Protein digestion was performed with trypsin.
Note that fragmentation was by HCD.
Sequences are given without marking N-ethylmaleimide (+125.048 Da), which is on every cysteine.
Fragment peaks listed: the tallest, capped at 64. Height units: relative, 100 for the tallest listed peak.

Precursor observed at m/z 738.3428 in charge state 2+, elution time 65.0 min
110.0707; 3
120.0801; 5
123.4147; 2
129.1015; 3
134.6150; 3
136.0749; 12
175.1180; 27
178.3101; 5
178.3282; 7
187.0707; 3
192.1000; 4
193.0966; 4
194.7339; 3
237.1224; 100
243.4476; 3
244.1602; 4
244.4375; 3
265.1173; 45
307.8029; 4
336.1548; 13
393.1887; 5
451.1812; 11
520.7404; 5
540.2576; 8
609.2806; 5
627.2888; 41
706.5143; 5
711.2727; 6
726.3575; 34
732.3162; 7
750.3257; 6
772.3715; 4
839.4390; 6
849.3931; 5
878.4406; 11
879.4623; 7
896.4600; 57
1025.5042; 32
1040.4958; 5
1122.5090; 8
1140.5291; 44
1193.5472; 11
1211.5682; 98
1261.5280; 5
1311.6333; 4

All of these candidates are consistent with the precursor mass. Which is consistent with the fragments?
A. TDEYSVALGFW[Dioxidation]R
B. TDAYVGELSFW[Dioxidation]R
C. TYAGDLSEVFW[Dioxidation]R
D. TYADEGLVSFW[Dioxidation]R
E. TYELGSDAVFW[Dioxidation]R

Candidate D. Matched b and y ion counts: 3 for A, 7 for B, 7 for C, 15 for D and 5 for E.

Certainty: fairly high
Peak labels:
immonium F 120.0801
immonium Y 136.0749
y1 175.1180
int AD 187.0707
a2 237.1224
b2 265.1173
b3 336.1548
y2 393.1887
b4 451.1812
y3 540.2576
y4-H2O 609.2806
y4 627.2888
y5 726.3575
b7-H2O 732.3162
b7 750.3257
y6 839.4390
b8 849.3931
y7-H2O 878.4406
y7 896.4600
y8 1025.5042
y9-H2O 1122.5090
y9 1140.5291
y10-H2O 1193.5472
y10 1211.5682